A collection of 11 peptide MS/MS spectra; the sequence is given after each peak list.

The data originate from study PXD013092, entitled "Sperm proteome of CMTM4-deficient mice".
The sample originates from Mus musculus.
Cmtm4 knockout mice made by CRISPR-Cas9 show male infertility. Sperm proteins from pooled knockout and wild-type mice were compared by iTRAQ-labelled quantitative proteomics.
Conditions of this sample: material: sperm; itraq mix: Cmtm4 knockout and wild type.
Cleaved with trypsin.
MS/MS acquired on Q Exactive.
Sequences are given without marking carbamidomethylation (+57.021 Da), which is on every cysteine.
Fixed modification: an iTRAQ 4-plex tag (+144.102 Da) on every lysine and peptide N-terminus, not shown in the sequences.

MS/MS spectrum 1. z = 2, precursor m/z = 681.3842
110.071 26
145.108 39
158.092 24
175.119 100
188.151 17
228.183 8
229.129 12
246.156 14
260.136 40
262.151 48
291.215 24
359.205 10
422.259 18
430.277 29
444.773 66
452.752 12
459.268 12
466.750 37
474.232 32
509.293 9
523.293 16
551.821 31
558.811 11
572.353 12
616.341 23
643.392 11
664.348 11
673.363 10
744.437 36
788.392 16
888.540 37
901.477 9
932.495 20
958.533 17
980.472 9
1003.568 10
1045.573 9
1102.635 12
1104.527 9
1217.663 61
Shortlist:
  DVDKGELAAR, 99%
Precursor error: -1.1 ppm
Protein match: Retinol dehydrogenase 11 (Rdh11, Q9QYF1)
Residues: 71-80
Species: Mus musculus
Measured neutral mass: 1360.754 Da
Peak identities:
110.071 26 ?
145.108 39 whole tag
158.092 24 y1-17
175.119 100 y1
188.151 17 ?
228.183 8 ?
229.129 12 y2-17
246.156 14 y2
260.136 40 b1
262.151 48 ?
291.215 24 ?
359.205 10 b2
422.259 18 ?
430.277 29 y4
444.773 66 y7^2+
452.752 12 ?
459.268 12 int KGE
466.750 37 b6^2+
474.232 32 b3
509.293 9 ?
523.293 16 b7^2+
551.821 31 y9^2+
558.811 11 b8^2+
572.353 12 int KGEL
616.341 23 y6
643.392 11 ?
664.348 11 ?
673.363 10 ?
744.437 36 ?
788.392 16 ?
888.540 37 y7
901.477 9 ?
932.495 20 b6
958.533 17 ?
980.472 9 ?
1003.568 10 y8
1045.573 9 b7
1102.635 12 y9
1104.527 9 ?
1217.663 61 ?

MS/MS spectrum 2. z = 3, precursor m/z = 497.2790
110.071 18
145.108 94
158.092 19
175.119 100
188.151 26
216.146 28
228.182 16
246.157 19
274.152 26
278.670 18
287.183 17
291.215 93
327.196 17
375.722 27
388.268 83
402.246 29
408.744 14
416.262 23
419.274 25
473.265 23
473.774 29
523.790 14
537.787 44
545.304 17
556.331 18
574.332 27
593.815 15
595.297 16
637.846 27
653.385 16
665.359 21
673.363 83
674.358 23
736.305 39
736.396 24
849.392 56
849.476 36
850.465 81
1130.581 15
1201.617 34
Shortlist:
  AAQEKEELQR, 99%
Precursor error: +0.8 ppm
Protein match: Coiled-coil domain-containing protein 39 (Ccdc39, Q9D5Y1)
Residues: 667-676
Species: Mus musculus
Measured neutral mass: 1488.815 Da
Peak identities:
110.071 18 ?
145.108 94 whole tag
158.092 19 y1-17
175.119 100 y1
188.151 26 a1
216.146 28 b1
228.182 16 ?
246.157 19 ?
274.152 26 ?
278.670 18 ?
287.183 17 b2
291.215 93 ?
327.196 17 ?
375.722 27 ?
388.268 83 ?
402.246 29 ?
408.744 14 b5^2+
416.262 23 y3
419.274 25 ?
473.265 23 b6^2+
473.774 29 y6^2+
523.790 14 ?
537.787 44 b7^2+
545.304 17 y4
556.331 18 ?
574.332 27 ?
593.815 15 y8-17^2+
595.297 16 ?
637.846 27 y9^2+
653.385 16 ?
665.359 21 ?
673.363 83 ?
674.358 23 ?
736.305 39 ?
736.396 24 ?
849.392 56 ?
849.476 36 ?
850.465 81 ?
1130.581 15 ?
1201.617 34 ?

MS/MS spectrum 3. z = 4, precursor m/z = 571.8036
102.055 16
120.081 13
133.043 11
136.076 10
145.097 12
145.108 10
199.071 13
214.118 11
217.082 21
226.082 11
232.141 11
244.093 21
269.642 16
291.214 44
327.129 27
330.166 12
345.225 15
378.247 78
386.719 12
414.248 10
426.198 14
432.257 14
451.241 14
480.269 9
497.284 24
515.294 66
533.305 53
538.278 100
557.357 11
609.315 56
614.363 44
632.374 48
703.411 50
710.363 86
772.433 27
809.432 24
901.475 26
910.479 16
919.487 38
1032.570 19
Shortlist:
  SLSTVASELVNETVTACSK, 99%
Precursor error: -0.8 ppm
Protein match: A-kinase anchor protein 3 (Akap3, O88987)
Residues: 171-189
Species: Mus musculus
Measured neutral mass: 2283.185 Da
Peak identities:
102.055 16 E immonium
120.081 13 ?
133.043 11 C(cam) immonium
136.076 10 ?
145.097 12 ?
145.108 10 whole tag
199.071 13 int SE-18
214.118 11 int VN
217.082 21 int SE
226.082 11 int NE-18
232.141 11 b1
244.093 21 int NE
269.642 16 y3^2+
291.214 44 y1
327.129 27 ?
330.166 12 int SEL
345.225 15 b2
378.247 78 y2
386.719 12 ?
414.248 10 b3-18
426.198 14 ?
432.257 14 b3
451.241 14 ?
480.269 9 ?
497.284 24 ?
515.294 66 b4-18
533.305 53 b4
538.278 100 y3
557.357 11 ?
609.315 56 y4
614.363 44 b5-18
632.374 48 b5
703.411 50 b6
710.363 86 y5
772.433 27 b7-18
809.432 24 y6
901.475 26 b8-18
910.479 16 y7
919.487 38 b8
1032.570 19 b9

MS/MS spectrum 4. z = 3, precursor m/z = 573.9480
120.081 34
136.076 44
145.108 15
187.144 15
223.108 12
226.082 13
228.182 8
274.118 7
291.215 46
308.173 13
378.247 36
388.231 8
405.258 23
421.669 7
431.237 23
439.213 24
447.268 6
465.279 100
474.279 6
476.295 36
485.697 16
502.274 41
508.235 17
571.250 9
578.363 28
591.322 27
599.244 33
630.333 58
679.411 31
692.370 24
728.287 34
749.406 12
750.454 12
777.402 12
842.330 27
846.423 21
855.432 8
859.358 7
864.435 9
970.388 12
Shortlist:
  YMCENQATISSK, 99%
Precursor error: +0.6 ppm
Protein match: Albumin (Alb, P07724)
Residues: 287-298
Species: Mus musculus
Measured neutral mass: 1718.822 Da
Peak identities:
120.081 34 ?
136.076 44 Y immonium
145.108 15 whole tag
187.144 15 ?
223.108 12 ?
226.082 13 ?
228.182 8 ?
274.118 7 ?
291.215 46 y1
308.173 13 b1
378.247 36 y2
388.231 8 ?
405.258 23 ?
421.669 7 ?
431.237 23 ?
439.213 24 b2
447.268 6 y3-18
465.279 100 y3
474.279 6 ?
476.295 36 ?
485.697 16 ?
502.274 41 ?
508.235 17 ?
571.250 9 a3
578.363 28 y4
591.322 27 ?
599.244 33 b3
630.333 58 ?
679.411 31 y5
692.370 24 ?
728.287 34 b4
749.406 12 ?
750.454 12 y6
777.402 12 ?
842.330 27 b5
846.423 21 ?
855.432 8 ?
859.358 7 ?
864.435 9 ?
970.388 12 b6

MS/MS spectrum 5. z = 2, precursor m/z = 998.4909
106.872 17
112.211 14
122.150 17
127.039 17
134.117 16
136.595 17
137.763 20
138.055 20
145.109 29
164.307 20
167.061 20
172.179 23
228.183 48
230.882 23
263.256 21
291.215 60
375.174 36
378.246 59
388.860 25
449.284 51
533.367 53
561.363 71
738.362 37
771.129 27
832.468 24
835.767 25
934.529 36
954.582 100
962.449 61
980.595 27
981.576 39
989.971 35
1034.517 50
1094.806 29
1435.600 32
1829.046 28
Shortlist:
  GSKPCTDHSCEASK, 90%
Precursor error: +7.9 ppm
Protein match: Zona pellucida-binding protein 1 (Zpbp, Q62522)
Residues: 243-256
Species: Mus musculus
Measured neutral mass: 1994.967 Da
Peak identities:
106.872 17 ?
112.211 14 ?
122.150 17 ?
127.039 17 ?
134.117 16 ?
136.595 17 ?
137.763 20 ?
138.055 20 ?
145.109 29 whole tag
164.307 20 ?
167.061 20 ?
172.179 23 ?
228.183 48 ?
230.882 23 ?
263.256 21 ?
291.215 60 y1
375.174 36 ?
378.246 59 y2
388.860 25 ?
449.284 51 y3
533.367 53 a3
561.363 71 b3
738.362 37 y5
771.129 27 ?
832.468 24 ?
835.767 25 ?
934.529 36 ?
954.582 100 ?
962.449 61 y7
980.595 27 ?
981.576 39 ?
989.971 35 p-17^2+
1034.517 50 b7
1094.806 29 ?
1435.600 32 y11
1829.046 28 ?

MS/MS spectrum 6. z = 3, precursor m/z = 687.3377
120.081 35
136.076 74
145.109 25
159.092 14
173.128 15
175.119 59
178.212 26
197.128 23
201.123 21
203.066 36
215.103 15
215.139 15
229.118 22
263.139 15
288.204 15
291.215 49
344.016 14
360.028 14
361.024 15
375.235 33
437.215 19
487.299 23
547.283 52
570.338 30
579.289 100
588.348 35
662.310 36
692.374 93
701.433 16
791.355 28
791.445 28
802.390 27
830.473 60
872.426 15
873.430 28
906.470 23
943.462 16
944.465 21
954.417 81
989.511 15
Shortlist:
  FASEIVDTVYEDGDSIR, 99%
Precursor error: +2.2 ppm
Protein match: Collagen alpha-3(VI) chain (Col6a3, E9PWQ3)
Residues: 1658-1674
Species: Mus musculus
Measured neutral mass: 2058.991 Da
Peak identities:
120.081 35 F immonium
136.076 74 Y immonium
145.109 25 whole tag
159.092 14 ?
173.128 15 int TV-28
175.119 59 y1
178.212 26 ?
197.128 23 ?
201.123 21 int TV
203.066 36 int DS
215.103 15 int VD
215.139 15 ?
229.118 22 ?
263.139 15 int VY
288.204 15 y2
291.215 49 ?
344.016 14 ?
360.028 14 ?
361.024 15 ?
375.235 33 y3
437.215 19 ?
487.299 23 ?
547.283 52 y5
570.338 30 ?
579.289 100 b4
588.348 35 ?
662.310 36 y6
692.374 93 b5
701.433 16 ?
791.355 28 y7
791.445 28 b6
802.390 27 ?
830.473 60 ?
872.426 15 ?
873.430 28 ?
906.470 23 b7
943.462 16 ?
944.465 21 ?
954.417 81 y8
989.511 15 b8-18

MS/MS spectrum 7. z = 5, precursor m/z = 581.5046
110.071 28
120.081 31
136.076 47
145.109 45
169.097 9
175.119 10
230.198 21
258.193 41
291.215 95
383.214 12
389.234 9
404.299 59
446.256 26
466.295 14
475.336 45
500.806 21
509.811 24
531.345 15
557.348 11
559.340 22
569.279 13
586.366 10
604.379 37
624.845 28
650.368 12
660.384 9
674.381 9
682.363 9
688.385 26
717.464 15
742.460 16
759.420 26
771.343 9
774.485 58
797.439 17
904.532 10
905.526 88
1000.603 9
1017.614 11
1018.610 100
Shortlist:
  LVSGIQHPGSAGVYETTQHFMDIK, 90%
Precursor error: -0.9 ppm
Protein match: Protein ERGIC-53 (Lman1, Q9D0F3)
Residues: 424-447
Species: Mus musculus
Measured neutral mass: 2902.487 Da
Peak identities:
110.071 28 H immonium
120.081 31 F immonium
136.076 47 Y immonium
145.109 45 whole tag
169.097 9 ?
175.119 10 ?
230.198 21 a1
258.193 41 b1
291.215 95 y1
383.214 12 ?
389.234 9 ?
404.299 59 y2
446.256 26 ?
466.295 14 ?
475.336 45 ?
500.806 21 ?
509.811 24 ?
531.345 15 ?
557.348 11 ?
559.340 22 ?
569.279 13 ?
586.366 10 ?
604.379 37 ?
624.845 28 b12^2+
650.368 12 y4
660.384 9 ?
674.381 9 b13^2+
682.363 9 ?
688.385 26 ?
717.464 15 ?
742.460 16 b6
759.420 26 ?
771.343 9 ?
774.485 58 ?
797.439 17 y5
904.532 10 ?
905.526 88 ?
1000.603 9 ?
1017.614 11 ?
1018.610 100 ?

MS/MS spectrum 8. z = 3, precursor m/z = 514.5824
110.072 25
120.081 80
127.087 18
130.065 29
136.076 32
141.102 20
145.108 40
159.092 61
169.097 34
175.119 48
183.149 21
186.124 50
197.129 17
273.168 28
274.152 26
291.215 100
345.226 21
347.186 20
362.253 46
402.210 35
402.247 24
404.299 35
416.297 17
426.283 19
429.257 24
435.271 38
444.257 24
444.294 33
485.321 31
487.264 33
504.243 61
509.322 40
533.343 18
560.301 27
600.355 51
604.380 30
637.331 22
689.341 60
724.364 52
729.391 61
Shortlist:
  ETEWQSSDLFR, 99%
Precursor error: -1.7 ppm
Protein match: Coiled-coil domain containing 180 (Ccdc180, J3QNE4)
Residues: 484-494
Species: Mus musculus
Measured neutral mass: 1540.725 Da
Peak identities:
110.072 25 ?
120.081 80 F immonium
127.087 18 ?
130.065 29 ?
136.076 32 ?
141.102 20 ?
145.108 40 whole tag
159.092 61 W immonium
169.097 34 ?
175.119 48 y1
183.149 21 ?
186.124 50 ?
197.129 17 ?
273.168 28 ?
274.152 26 b1
291.215 100 ?
345.226 21 ?
347.186 20 ?
362.253 46 ?
402.210 35 ?
402.247 24 ?
404.299 35 ?
416.297 17 ?
426.283 19 ?
429.257 24 ?
435.271 38 y3
444.257 24 ?
444.294 33 ?
485.321 31 ?
487.264 33 ?
504.243 61 b3
509.322 40 ?
533.343 18 ?
560.301 27 ?
600.355 51 ?
604.380 30 ?
637.331 22 y5
689.341 60 ?
724.364 52 y6
729.391 61 ?

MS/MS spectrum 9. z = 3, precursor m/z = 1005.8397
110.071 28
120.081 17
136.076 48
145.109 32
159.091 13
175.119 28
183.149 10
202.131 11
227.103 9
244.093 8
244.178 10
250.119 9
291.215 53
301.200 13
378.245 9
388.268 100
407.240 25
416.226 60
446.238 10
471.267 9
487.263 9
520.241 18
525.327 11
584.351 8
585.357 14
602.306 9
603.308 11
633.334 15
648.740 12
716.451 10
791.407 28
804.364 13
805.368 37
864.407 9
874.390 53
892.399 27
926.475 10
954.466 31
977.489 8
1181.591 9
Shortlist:
  VYPETGYINYDQLEENASLFHPK, 90%
Precursor error: +2.2 ppm
Protein match: Serine hydroxymethyltransferase, cytosolic (Shmt1, P50431)
Residues: 168-190
Species: Mus musculus
Measured neutral mass: 3014.497 Da
Peak identities:
110.071 28 H immonium
120.081 17 F immonium
136.076 48 Y immonium
145.109 32 whole tag
159.091 13 ?
175.119 28 ?
183.149 10 ?
202.131 11 ?
227.103 9 int PE
244.093 8 int DQ
244.178 10 b1
250.119 9 ?
291.215 53 y1
301.200 13 ?
378.245 9 ?
388.268 100 y2
407.240 25 b2
416.226 60 ?
446.238 10 ?
471.267 9 ?
487.263 9 ?
520.241 18 int YDQL
525.327 11 y3
584.351 8 ?
585.357 14 ?
602.306 9 ?
603.308 11 ?
633.334 15 b4
648.740 12 ?
716.451 10 ?
791.407 28 b6
804.364 13 ?
805.368 37 ?
864.407 9 ?
874.390 53 ?
892.399 27 ?
926.475 10 a7
954.466 31 b7
977.489 8 ?
1181.591 9 b9

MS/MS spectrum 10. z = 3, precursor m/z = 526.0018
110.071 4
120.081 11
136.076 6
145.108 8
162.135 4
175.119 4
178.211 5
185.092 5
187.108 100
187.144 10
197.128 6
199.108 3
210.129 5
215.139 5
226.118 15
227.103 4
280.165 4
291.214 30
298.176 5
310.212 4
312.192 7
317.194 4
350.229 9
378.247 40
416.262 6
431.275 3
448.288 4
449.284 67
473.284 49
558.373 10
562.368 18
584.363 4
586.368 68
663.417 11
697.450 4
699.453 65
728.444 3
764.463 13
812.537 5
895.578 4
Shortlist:
  ATVGILITTIASK, 99%
Precursor error: -1.0 ppm
Protein match: Transportin-1 (Tnpo1, Q8BFY9)
Residues: 116-128
Species: Mus musculus
Measured neutral mass: 1574.984 Da
Peak identities:
110.071 4 ?
120.081 11 ?
136.076 6 ?
145.108 8 whole tag
162.135 4 ?
175.119 4 ?
178.211 5 ?
185.092 5 ?
187.108 100 ?
187.144 10 int IT-28
197.128 6 int IT-18
199.108 3 ?
210.129 5 ?
215.139 5 int IT
226.118 15 ?
227.103 4 ?
280.165 4 ?
291.214 30 y1
298.176 5 ?
310.212 4 ?
312.192 7 ?
317.194 4 b2
350.229 9 ?
378.247 40 y2
416.262 6 b3
431.275 3 y3-18
448.288 4 ?
449.284 67 y3
473.284 49 b4
558.373 10 a5
562.368 18 y4
584.363 4 ?
586.368 68 b5
663.417 11 y5
697.450 4 ?
699.453 65 b6
728.444 3 ?
764.463 13 y6
812.537 5 b7
895.578 4 b8-18

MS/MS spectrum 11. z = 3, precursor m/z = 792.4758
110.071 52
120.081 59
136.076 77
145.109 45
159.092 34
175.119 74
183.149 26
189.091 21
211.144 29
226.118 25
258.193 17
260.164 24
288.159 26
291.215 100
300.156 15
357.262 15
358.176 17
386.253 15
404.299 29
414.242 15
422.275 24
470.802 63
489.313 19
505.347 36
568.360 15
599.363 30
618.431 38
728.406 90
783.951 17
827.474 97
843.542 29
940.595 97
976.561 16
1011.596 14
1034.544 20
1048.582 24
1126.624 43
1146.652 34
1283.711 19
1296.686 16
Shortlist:
  LVNQEVLADPLVPPQLTIK, 99%
Precursor error: -1.0 ppm
Protein match: NADH-ubiquinone oxidoreductase 75 kDa subunit, mitochondrial (Ndufs1, Q91VD9)
Residues: 674-692
Species: Mus musculus
Measured neutral mass: 2374.406 Da
Peak identities:
110.071 52 ?
120.081 59 ?
136.076 77 ?
145.109 45 whole tag
159.092 34 ?
175.119 74 ?
183.149 26 int PL-28
189.091 21 ?
211.144 29 int PL
226.118 25 int PQ
258.193 17 b1
260.164 24 ?
288.159 26 ?
291.215 100 y1
300.156 15 int LAD
357.262 15 b2
358.176 17 ?
386.253 15 ?
404.299 29 y2
414.242 15 ?
422.275 24 y6^2+
470.802 63 y7^2+
489.313 19 ?
505.347 36 y3
568.360 15 y9-17^2+
599.363 30 b4
618.431 38 y4
728.406 90 b5
783.951 17 ?
827.474 97 b6
843.542 29 y6
940.595 97 y7
976.561 16 ?
1011.596 14 b8
1034.544 20 ?
1048.582 24 ?
1126.624 43 b9
1146.652 34 ?
1283.711 19 ?
1296.686 16 ?